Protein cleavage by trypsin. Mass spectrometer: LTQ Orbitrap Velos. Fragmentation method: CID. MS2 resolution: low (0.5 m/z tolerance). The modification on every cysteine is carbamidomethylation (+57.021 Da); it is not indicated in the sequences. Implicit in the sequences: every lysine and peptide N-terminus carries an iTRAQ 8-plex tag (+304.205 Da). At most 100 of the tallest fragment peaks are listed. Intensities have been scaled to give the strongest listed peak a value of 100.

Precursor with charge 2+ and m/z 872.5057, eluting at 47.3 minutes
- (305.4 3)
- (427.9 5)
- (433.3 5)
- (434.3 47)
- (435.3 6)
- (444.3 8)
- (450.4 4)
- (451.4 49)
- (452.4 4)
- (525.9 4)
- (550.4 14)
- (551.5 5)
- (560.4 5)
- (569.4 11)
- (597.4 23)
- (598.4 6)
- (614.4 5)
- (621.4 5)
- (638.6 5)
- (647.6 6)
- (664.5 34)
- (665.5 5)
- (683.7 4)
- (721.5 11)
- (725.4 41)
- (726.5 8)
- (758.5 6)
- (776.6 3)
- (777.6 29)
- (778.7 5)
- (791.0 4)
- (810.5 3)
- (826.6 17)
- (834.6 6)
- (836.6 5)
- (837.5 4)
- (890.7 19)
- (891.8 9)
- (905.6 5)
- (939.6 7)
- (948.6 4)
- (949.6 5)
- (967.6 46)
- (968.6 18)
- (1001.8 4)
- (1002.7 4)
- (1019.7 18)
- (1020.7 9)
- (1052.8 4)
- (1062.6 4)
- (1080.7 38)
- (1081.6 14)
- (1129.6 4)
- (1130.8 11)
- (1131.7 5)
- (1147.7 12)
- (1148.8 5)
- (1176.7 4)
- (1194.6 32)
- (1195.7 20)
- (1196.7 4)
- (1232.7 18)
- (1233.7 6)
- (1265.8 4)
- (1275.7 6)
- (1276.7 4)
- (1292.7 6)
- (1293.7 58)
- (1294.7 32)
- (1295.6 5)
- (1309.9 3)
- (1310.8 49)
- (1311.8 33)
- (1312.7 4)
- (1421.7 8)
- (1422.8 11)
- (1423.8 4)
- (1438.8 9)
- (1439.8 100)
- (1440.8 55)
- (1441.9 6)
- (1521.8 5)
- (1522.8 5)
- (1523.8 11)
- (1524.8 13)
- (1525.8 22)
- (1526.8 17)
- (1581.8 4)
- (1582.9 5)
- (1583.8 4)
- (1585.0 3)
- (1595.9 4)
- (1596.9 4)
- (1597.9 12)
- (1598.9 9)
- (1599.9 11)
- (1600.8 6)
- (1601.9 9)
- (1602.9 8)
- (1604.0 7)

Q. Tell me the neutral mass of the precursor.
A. The calculation (m/z − 1.00728) × 2 returns 1742.997 Da.

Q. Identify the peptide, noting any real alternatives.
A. EYQELLNVK
Confidence in the match: 99%
Other candidates: nothing close

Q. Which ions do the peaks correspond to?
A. {"y1": 451.4, "y2": 550.4, "y3": 664.5, "y4": 777.6, "y5": 890.7, "y6": 1019.7, "y7": 1147.7, "y8": 1310.8, "b1": 434.3, "b2": 597.4, "b3": 725.4, "b5": 967.6, "b6": 1080.7, "b7": 1194.6, "b8": 1293.7, "y1-18": 433.3, "y7-17": 1130.8, "b4-18": 836.6, "b5-18": 949.6, "b6-18": 1062.6, "b7-18": 1176.7, "b8-18": 1275.7, "a2": 569.4, "a5": 939.6, "a8": 1265.8, "b1 iso1": 435.3, "y1 iso1": 452.4, "y2 iso1": 551.5, "b2 iso1": 598.4, "y3 iso1": 665.5, "b3 iso1": 726.5, "y4 iso1": 778.7, "y5 iso1": 891.8, "b5 iso1": 968.6, "y6 iso1": 1020.7, "b6 iso1": 1081.6, "y7-17 iso1": 1131.7, "y7 iso1": 1148.8, "b7 iso1": 1195.7, "b8 iso1": 1294.7, "y8 iso1": 1311.8}

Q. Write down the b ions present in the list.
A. b1, b2, b3, b5, b6, b7 and b8.